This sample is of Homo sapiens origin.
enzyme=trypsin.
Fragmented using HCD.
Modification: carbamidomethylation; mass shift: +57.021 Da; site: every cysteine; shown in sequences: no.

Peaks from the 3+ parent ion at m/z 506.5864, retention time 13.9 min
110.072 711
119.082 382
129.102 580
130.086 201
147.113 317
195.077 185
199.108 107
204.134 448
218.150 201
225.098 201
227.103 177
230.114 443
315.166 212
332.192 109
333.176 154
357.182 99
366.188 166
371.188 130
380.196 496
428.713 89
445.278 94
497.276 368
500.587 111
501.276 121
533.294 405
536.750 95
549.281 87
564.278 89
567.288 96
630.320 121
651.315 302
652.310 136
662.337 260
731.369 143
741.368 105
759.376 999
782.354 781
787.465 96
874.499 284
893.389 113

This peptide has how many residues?
13 residues in total.

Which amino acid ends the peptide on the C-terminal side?
Lysine, K.

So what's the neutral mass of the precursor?
1516.737 Da, which is the difference m/z − 1.00728 multiplied by 3.

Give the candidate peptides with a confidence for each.
- TKRDEEPESIEGK - confident, 99%

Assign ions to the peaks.
147.11 -> y1; 204.13 -> y2; 333.18 -> y3; 533.29 -> y5; 662.34 -> y6; 380.20 -> y7^2; 501.28 -> b4; 630.32 -> b5; 428.71 -> b7^2; 536.75 -> b9^2; 129.10 -> y1-H2O; 130.09 -> y1-NH3; 315.17 -> y3-H2O; 371.19 -> y7-H2O^2; 500.59 -> prec-H2O^3; 759.38 -> prec^2; 199.11 -> int(EP-CO); 227.10 -> int(EP)
Probable second peptide in the scan: HSQTILNAK, charge 2, m/z 506.28; its peaks: 218.15 -> y2; 225.10 -> b2; 332.19 -> y3; 445.28 -> y4; 567.29 -> b5; 787.47 -> y7; 874.50 -> y8